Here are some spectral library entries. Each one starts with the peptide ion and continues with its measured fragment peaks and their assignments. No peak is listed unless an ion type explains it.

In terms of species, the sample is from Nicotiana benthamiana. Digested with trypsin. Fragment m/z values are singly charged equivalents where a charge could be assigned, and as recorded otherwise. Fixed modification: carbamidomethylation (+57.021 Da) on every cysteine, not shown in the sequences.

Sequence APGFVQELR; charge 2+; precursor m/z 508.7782
120.081,495 imm F
141.102,208 a2
155.081,109 int(PG)
169.097,115 b2
175.119,136 y1
177.102,34 int(GF-CO)
205.097,43 int(GF)
226.118,67 b3
288.203,103 y2
302.151,86 int(PGF)
345.192,68 a4
373.187,32 b4
417.245,41 y3
545.303,215 y4
644.372,287 y5
791.440,179 y6
848.461,698 y7
945.515,999 y8
Confidence: 0.99